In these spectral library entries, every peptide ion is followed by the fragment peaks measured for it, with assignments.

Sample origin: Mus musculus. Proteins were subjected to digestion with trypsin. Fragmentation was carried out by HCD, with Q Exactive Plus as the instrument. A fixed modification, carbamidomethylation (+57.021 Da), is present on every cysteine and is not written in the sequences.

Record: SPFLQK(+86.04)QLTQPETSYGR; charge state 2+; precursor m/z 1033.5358
-----
110.071,74
120.081,488 (immonium F)
129.102,62
136.075,56 (immonium Y)
157.097,173 (a(2))
170.117,214
173.482,256
175.119,108 (y(1))
185.093,289 (b(2))
187.144,101
217.134,89 (int(PF-CO))
226.119,84 (int(QP))
232.142,57 (y(2))
233.165,69
245.129,182 (int(PF))
297.155,146
314.151,116 (b(3)-H2O)
321.132,85
332.161,607 (b(3))
343.198,168 (int(QK(+86.04)))
358.213,94 (int(PFL))
361.246,74
390.309,56
410.239,241
417.250,116 (a(4))
427.237,70 (b(4)-H2O)
445.248,188 (b(4))
456.281,74 (int(LQK(+86.04)))
462.270,93
471.257,60 (int(QK(+86.04)Q))
482.238,98 (y(4))
486.276,63 (int(PFLQ))
509.307,114
573.306,154 (b(5))
580.350,120
583.289,213 (y(5))
642.424,117
729.451,120
734.904,107
742.380,58
769.414,77
785.379,59
787.441,102 (b(6))
792.348,105 (y(7)-NH3)
809.383,1000 (y(7))
915.498,105 (b(7))
920.418,124 (y(8)-NH3)
937.442,244 (y(8))
946.188,61
1038.488,591 (y(9))
1151.574,391 (y(10))
1262.609,146 (y(11)-NH3)
1263.652,86
1279.629,509 (y(11))
1343.622,74
1475.726,71
1483.425,65
1493.767,396 (y(12))
1521.925,61
1604.808,78 (y(13)-NH3)
1621.830,188 (y(13))
1734.947,67
1934.842,92
1935.580,84
-----
Chance of being right: 90%

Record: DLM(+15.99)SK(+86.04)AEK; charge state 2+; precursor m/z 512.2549
-----
110.071,20
129.103,149 (y(1)-H2O)
130.087,70 (y(1)-NH3)
136.076,33
141.103,33
147.113,129 (y(1))
152.107,36
156.102,36
170.118,142
173.480,19
180.103,41
183.113,70
184.098,22
187.145,58
201.089,16 (int(AE))
201.124,1000 (a(2))
229.119,130 (b(2))
240.134,26
243.134,17
258.145,64 (y(2)-H2O)
261.127,13 (int(LM(+15.99)))
266.151,28
276.156,64 (y(2))
284.162,20 (int(SK(+86.04)-H2O))
286.177,18 (int(K(+86.04)A))
289.121,22
302.173,67 (int(SK(+86.04)))
312.156,54 (b(3)-CH4SO)
315.677,16 (y(5)-H2O^2)
347.193,164 (y(3))
355.201,23 (int(SK(+86.04)A-H2O))
358.142,25 (b(3)-H2O)
366.202,39
367.197,24
373.209,61 (int(SK(+86.04)A))
376.153,63 (b(3))
385.208,25
389.195,16 (y(6)-H2O^2)
415.220,25 (int(K(+86.04)AE))
422.745,24
431.199,17 (int(M(+15.99)SK(+86.04)-H2O))
449.208,63 (int(M(+15.99)SK(+86.04)))
456.244,18
462.742,14
471.247,22
480.264,27
480.759,17
502.249,28 (int(SK(+86.04)AE))
520.248,33 (int(M(+15.99)SK(+86.04)A))
561.327,92 (y(4))
585.298,14
612.339,14
630.348,66 (y(5)-H2O)
648.359,368 (y(5))
658.344,22
704.373,42
713.384,41
714.378,27
731.396,316 (y(6)-CH4SO)
777.387,44 (y(6)-H2O)
778.379,17
795.394,298 (y(6))
854.464,48
918.461,57
-----
Chance of being right: 90%

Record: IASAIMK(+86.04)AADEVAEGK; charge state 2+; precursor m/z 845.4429
-----
104.053,143 (immonium M)
110.071,159
129.102,274 (y(1)-H2O)
130.086,102 (y(1)-NH3)
136.076,115
147.113,217 (y(1))
152.107,126
157.134,327 (a(2))
159.076,143 (int(AS))
170.118,656
173.471,134
173.490,99
185.129,672 (b(2))
187.145,497
199.181,105
201.087,92 (int(AE))
204.135,537 (y(2))
212.104,332 (int(ASA-H2O))
215.139,104
217.137,102
230.114,155 (int(ASA))
243.108,134
243.134,145
244.167,112 (a(3))
245.078,108 (int(DE))
254.150,683 (b(3)-H2O)
272.161,705 (b(3))
286.178,104 (int(K(+86.04)A))
297.192,206
315.171,279 (y(3)-H2O)
315.202,260 (a(4))
325.187,709 (b(4)-H2O)
333.177,283 (y(3))
343.199,811 (b(4))
344.148,119 (int(DEV))
346.181,225 (int(MK(+86.04)))
374.152,93
387.151,185 (int(AADE))
404.215,738 (y(4))
415.182,155 (int(ADEV))
417.219,232 (int(MK(+86.04)A))
428.289,190 (a(5))
438.272,96 (b(5)-H2O)
441.203,91
456.284,118 (b(5))
472.243,144 (int(K(+86.04)AAD))
474.241,142
486.226,309
488.254,146 (int(MK(+86.04)AA))
503.282,369 (y(5))
557.263,127
572.304,307
632.322,349 (y(6))
643.349,127
670.358,108 (b(13)-H2O^2)
732.322,118
747.353,333 (y(7))
818.390,541 (y(8))
889.428,1000 (y(9))
902.428,93
1103.563,586 (y(10))
1216.581,110 (y(11)-H2O)
1234.605,589 (y(11))
1347.666,204
-----
Chance of being right: 90%